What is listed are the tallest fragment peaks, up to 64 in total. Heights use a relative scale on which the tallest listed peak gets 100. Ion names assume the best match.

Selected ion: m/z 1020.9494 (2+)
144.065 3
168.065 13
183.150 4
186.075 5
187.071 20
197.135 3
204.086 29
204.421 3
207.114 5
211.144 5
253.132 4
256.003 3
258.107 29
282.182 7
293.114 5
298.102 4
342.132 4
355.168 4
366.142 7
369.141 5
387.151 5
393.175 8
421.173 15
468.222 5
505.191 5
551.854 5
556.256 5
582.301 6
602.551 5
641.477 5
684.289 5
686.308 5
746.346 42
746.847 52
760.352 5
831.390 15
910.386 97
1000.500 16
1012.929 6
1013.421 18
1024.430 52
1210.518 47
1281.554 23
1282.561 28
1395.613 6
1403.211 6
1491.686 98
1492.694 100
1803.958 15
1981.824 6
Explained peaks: y14 iso1 (1492.694), y14 (1491.686), y9 (910.386), y10 (1024.430), y14++ iso1 (746.847), y11 (1210.518), y14++ (746.346), b3 (258.107), y12 iso1 (1282.561), y12 (1281.554), b2 (187.071), b8 (831.390), b4 (421.173), a4 (393.175), int PLA (282.182), int PLAWN (582.301), int YE (293.114), y5 (468.222), y7 (684.289), b7 (760.352), int PL (211.144), y2 (253.132), int PL-CO (183.150)
Ranked matches: {"GEAYEPLAWNPEESTGGPH": "very high"}
Modifications: none; Calculated monoisotopic mass: 2039.8861 Da; Error: -0.9 ppm; Share of listed intensity explained: 77%; Protein: Tumor necrosis factor alpha-induced protein 3 (TNFAIP3, P21580); Location: 440-458; Stretches of unproven order: G1-E2, P6-L7, P11-E12, E13-S14, T15-G17, P18-H19

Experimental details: Sample origin: Homo sapiens. Experimental condition: strain: HEK293T; material: virus-like particles; genotype: GAG-A20 (TNFAIP3) bait. How were the ions fragmented? By HCD.